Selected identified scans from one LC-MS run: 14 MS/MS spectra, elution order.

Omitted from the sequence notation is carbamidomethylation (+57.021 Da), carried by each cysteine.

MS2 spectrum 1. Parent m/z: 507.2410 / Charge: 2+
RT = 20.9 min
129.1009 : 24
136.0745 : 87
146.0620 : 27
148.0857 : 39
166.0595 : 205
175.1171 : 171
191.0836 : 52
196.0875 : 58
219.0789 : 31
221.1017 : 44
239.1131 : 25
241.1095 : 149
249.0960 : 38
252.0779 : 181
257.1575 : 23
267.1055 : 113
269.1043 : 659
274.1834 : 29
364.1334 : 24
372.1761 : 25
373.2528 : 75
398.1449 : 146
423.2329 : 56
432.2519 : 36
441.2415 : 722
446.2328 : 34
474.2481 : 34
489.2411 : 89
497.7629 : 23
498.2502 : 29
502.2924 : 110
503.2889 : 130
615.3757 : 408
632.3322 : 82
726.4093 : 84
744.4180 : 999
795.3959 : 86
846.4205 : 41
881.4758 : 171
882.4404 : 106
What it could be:
#1 MSYEAAVSR (confidence 0.90)
Explained peaks: y1 +R (175.12); y4 +AVS (432.25); y5 +A (503.29); y6 +E (632.33); y7 +Y (795.40); y8 +S (882.44); b2 +MS (219.08); b3-H2O (364.13); a2 (191.08); imm. Y (136.07)
Probable second peptide in the scan: MHELEVVR, charge 2, m/z 506.77; its peaks: b2 (269.10); y2 (274.18); y3 (373.25); b3 (398.14); y4 (502.29); y5 (615.38); y6 (744.42); y7 (881.48)

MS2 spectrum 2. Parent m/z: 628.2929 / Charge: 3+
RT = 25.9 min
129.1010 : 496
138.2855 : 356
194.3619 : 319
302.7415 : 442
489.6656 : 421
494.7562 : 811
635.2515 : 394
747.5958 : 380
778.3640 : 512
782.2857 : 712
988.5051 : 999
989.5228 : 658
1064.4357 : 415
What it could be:
#1 M[Oxidation]RTDDM[Oxidation]LPICDKLDK (confidence 0.90)
Explained peaks: y6 (778.36); y8 +PI (988.51); y8^2 (494.76); b5 (635.25); b6 +M[Oxidation] (782.29); y1-H2O (129.10)

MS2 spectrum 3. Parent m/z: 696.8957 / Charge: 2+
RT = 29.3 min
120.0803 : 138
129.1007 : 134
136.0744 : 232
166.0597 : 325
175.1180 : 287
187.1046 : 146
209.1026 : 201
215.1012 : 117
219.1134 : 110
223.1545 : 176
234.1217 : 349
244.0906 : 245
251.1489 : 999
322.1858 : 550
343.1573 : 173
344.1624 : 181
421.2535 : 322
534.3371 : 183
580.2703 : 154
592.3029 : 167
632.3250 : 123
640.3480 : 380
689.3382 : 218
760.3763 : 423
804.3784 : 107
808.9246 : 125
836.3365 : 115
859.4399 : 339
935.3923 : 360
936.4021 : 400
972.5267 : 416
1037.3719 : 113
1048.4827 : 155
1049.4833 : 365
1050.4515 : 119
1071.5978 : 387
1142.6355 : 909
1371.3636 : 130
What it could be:
#1 IHAVLVAGGVEAEK (confidence 0.99)
Explained peaks: y6 (632.33); y7 +G (689.34); y8 +A (760.38); y9 +V (859.44); y10 +L (972.53); y11 +V (1071.60); y12 +A (1142.64); y13^2 +H (640.35); b2 +IH (251.15); b3 +A (322.19); b4 +V (421.25); b5 +L (534.34); y1-H2O (129.10); a2 (223.15); internal-HA (209.10); internal-GGVE (343.16)

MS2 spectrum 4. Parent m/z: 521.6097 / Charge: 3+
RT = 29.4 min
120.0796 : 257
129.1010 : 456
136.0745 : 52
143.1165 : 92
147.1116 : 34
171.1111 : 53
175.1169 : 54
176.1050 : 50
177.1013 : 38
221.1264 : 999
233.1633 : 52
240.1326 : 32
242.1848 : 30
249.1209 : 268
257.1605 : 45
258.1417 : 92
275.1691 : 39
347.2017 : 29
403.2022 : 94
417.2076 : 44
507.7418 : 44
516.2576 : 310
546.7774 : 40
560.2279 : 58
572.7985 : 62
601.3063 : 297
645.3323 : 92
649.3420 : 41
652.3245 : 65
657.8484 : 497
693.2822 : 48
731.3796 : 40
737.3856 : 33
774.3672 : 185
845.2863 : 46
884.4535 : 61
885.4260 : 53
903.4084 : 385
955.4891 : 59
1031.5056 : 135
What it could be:
#1 TFIGIKEEEINNR (confidence 0.99)
Explained peaks: y1 +R (175.12); y3 +NN (403.20); y5 +EI (645.33); y6 +E (774.37); y7 +E (903.41); y8 +K (1031.51); y8^2 (516.26); y9^2 +I (572.80); y10^2 +G (601.31); y11^2 +I (657.85); y12^2 +F (731.38); b2 +TF (249.12); y8-NH3^2 (507.74); y11-NH3^2 (649.34); a2 (221.13); internal-IG-CO (143.12); internal-IG (171.11); internal-KE-H2O (240.13); internal-IK (242.18); internal-KE (258.14); imm. F (120.08)

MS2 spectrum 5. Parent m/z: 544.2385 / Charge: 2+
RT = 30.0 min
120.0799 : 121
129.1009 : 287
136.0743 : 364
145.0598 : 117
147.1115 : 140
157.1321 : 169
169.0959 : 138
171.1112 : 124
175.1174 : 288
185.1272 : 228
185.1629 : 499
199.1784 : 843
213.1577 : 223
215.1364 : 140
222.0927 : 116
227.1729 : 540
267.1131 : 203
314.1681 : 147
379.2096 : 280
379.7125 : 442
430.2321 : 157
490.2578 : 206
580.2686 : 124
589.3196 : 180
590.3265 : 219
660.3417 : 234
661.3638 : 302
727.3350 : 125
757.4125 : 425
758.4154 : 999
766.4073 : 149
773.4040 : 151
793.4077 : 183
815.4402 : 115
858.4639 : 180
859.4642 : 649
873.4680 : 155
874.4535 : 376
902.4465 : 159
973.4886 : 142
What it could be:
#1 SGDTFEEFR (confidence 0.90)
Explained peaks: y1 +R (175.12); y4 +EEF (580.27); y5 +F (727.34); b2 +SG (145.06); imm. F (120.08)

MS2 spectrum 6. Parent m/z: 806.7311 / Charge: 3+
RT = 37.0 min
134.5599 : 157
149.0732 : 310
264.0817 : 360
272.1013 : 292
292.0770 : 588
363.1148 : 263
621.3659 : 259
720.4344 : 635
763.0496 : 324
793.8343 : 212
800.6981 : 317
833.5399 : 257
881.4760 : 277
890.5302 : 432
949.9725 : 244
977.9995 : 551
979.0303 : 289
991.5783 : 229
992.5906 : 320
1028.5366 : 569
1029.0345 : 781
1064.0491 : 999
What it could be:
#1 MCATGHRPICQDTGIVTVFVR (confidence 0.90)
Explained peaks: y5 (621.37); y6 +V (720.43); y7 +I (833.54); y8 +G (890.53); y9 +T (991.58); y17^2 (978.00); y18^2 +T (1028.54); y19^2 +A (1064.05); y20^3 +C (763.05); b2 +MC (292.08); b3 +A (363.11); a2 (264.08); y18^2 isotope (1029.03)

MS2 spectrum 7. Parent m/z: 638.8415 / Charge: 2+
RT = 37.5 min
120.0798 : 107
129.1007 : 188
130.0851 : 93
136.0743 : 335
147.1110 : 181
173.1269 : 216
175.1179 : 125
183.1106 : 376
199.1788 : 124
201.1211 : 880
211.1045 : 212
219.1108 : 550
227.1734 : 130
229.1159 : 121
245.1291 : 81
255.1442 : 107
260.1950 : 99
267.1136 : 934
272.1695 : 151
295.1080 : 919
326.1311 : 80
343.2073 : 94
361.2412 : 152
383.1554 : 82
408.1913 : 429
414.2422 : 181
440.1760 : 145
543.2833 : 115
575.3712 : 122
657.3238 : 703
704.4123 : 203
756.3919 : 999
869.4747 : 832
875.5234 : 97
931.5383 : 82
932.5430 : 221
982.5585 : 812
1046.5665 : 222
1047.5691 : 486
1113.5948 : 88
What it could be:
#1 YMLLVNEAAPR (confidence 0.99)
Explained peaks: y1 +R (175.12); y2 +P (272.17); y3 +A (343.21); y4 +A (414.24); y5 +E (543.28); y6 +N (657.32); y7 +V (756.39); y8 +L (869.47); y9 +L (982.56); y10 +M (1113.59); b2 +YM (295.11); b3 +L (408.19); y2-NH3 (255.14); a2 (267.11); internal-LL-CO (199.18); internal-LL (227.17); internal-ML (245.13); imm. Y (136.07)

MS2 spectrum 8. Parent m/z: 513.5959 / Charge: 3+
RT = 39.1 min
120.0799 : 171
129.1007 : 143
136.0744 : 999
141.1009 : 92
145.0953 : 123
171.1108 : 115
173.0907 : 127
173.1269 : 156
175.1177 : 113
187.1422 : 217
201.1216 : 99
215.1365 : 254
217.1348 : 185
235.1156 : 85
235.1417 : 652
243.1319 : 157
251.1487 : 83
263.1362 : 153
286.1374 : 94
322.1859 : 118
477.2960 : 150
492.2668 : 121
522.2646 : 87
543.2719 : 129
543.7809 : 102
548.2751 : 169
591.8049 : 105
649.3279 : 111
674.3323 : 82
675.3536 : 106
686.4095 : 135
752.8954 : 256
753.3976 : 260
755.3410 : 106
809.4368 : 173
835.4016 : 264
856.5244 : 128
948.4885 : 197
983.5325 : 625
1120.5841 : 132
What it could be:
#1 LENPHLWTPEFR (confidence 0.99)
Explained peaks: y1 +R (175.12); y2 +F (322.19); y4 +PE (548.28); y5 +T (649.33); y6 +W (835.40); y7 +L (948.49); y8^2 +H (543.27); y9^2 +P (591.80); b2 +LE (243.13); a2 (215.14); imm. F (120.08)

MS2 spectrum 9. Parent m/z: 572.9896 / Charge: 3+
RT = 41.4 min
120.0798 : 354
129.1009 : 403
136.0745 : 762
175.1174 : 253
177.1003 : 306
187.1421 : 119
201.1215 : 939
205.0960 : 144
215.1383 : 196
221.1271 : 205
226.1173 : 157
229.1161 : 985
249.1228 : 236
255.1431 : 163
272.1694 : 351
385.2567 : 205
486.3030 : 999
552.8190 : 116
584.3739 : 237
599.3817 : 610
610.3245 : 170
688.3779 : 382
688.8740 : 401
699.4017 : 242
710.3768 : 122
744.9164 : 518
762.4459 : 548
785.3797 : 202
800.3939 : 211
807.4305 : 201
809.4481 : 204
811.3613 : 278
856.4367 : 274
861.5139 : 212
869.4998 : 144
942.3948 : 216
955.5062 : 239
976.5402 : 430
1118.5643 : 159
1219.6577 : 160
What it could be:
#1 VELGVDKDVYLTIPR (confidence 0.99)
Explained peaks: y1 +R (175.12); y2 +P (272.17); y3 +I (385.26); y4 +T (486.30); y5 +L (599.38); y6 +Y (762.45); y7 +V (861.51); y8 +D (976.54); y9^2 +K (552.82); y10 +D (1219.66); y12^2 +GV (688.38); y13^2 +L (744.92); y14^2 +E (809.45); b2 +VE (229.12); b8 (856.44); b9 +V (955.51); b10 +Y (1118.56); y2-NH3 (255.14); a2 (201.12); internal-LT-CO (187.14); internal-LT (215.14); imm. Y (136.07); y12^2 isotope (688.87)

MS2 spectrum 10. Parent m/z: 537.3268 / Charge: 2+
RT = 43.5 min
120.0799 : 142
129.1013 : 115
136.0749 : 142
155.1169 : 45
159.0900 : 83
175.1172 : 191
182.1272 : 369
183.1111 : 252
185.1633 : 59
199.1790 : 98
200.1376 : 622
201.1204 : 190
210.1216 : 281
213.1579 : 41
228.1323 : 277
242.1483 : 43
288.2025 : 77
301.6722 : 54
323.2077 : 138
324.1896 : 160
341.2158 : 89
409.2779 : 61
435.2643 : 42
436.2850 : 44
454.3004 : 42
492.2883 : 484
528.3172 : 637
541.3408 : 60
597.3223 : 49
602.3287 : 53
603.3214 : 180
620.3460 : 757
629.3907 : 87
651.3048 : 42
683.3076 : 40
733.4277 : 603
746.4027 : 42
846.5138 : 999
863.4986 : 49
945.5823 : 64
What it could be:
#1 QVLIQGFLR (confidence 0.99)
Explained peaks: y1 +R (175.12); y2 +L (288.20); y3 +F (435.26); y4 +G (492.29); y5 +Q (620.35); y6 +I (733.43); y7 +L (846.51); y8 +V (945.58); b2 +QV (228.13); b3 +L (341.22); b4 +I (454.30); y5-NH3 (603.32); b2-H2O (210.12); b3-H2O (323.21); b3-NH3 (324.19); b4-H2O (436.29); a2 (200.14); p-H2O^2 (528.32); internal-VL-CO (185.16); internal-VL (213.16); internal-IQ (242.15); imm. F (120.08)

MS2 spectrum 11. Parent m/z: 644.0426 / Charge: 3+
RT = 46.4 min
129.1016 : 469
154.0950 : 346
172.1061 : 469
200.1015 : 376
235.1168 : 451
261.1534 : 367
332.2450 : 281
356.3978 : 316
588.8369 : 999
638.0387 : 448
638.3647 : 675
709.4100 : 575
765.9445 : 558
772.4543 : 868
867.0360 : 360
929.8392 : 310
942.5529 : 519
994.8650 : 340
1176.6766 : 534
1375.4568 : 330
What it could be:
#1 QASILAGLPHAVPSLTLNK (confidence 0.90)
Explained peaks: y2 +NK (261.15); y7 (772.45); y9 +AV (942.55); y11 +PH (1176.68); y11^2 (588.84); y14^2 +AGL (709.41); y15^2 +L (765.94); b2 +QA (200.10); y1-H2O (129.10); a2 (172.11); p-H2O^3 (638.04); p-NH3^3 (638.36); internal-PH (235.12)

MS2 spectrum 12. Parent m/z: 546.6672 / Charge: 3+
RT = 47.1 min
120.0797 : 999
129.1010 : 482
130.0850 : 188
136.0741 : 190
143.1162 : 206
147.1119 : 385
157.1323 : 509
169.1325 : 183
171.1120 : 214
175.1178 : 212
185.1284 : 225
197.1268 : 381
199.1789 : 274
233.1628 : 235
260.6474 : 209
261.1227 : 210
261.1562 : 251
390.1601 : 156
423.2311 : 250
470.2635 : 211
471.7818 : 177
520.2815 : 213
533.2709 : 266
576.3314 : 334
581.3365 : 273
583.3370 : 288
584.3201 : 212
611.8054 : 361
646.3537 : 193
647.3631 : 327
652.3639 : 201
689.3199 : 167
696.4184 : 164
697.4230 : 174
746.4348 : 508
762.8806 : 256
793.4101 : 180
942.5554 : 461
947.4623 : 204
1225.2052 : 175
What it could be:
#1 LLGAEVIPVVAGTGTLK (confidence 0.90)
Explained peaks: y1 +K (147.11); y6 (576.33); y7 +A (647.36); y8 +V (746.43); y10 +PV (942.56); y10^2 (471.78); b6 (583.34); b7 +I (696.42); y1-H2O (129.10); y1-NH3 (130.09); a2 (199.18)

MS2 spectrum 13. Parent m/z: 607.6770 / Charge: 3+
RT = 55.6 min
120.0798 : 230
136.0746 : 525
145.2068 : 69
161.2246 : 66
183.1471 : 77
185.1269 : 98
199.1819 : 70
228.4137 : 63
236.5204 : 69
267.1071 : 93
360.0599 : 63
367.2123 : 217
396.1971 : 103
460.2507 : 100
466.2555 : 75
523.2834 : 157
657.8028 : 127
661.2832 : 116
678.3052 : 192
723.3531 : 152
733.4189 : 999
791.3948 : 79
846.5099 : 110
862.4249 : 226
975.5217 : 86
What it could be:
#1 QGTEYVIALIPLGGYVK (confidence 0.90)
Explained peaks: y4 (466.26); y5 +G (523.28); y7 +PL (733.42); y7^2 (367.21); y8 +I (846.51); b6 (678.31); b7 +I (791.39); b8 +A (862.42); b9 +L (975.52); b6-NH3 (661.28); internal-IA (185.13); imm. Y (136.07)

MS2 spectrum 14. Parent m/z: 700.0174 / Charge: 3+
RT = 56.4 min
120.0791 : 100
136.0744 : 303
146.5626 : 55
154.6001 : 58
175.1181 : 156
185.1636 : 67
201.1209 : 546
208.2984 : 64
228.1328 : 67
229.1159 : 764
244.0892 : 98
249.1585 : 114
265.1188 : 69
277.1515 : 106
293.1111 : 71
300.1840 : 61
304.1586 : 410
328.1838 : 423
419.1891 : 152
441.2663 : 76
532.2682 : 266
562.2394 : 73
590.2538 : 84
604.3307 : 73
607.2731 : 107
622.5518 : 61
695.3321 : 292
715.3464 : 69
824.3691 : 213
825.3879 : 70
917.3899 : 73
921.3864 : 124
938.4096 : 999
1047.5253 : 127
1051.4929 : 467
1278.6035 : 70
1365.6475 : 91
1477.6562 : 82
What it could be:
#1 DLVLYESNIINEYIDER (confidence 0.99)
Explained peaks: y1 +R (175.12); y2 +E (304.16); y3 +D (419.19); y4 +I (532.27); y5 +Y (695.33); y6 +E (824.37); y7 +N (938.41); y8 +I (1051.49); y11 +SNI (1365.65); b2 +DL (229.12); b3 +V (328.18); b4 +L (441.27); b5 +Y (604.33); b9 (1047.53); y7-NH3 (921.39); y12-NH3 (1477.66); a2 (201.12); a3 (300.18); internal-NI (228.13); internal-NE (244.09); internal-LY-CO (249.16); internal-LY (277.15); internal-YE (293.11); imm. Y (136.07)

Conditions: Protein cleavage by trypsin. MS/MS on Orbitrap Exploris 480, fragmentation by HCD.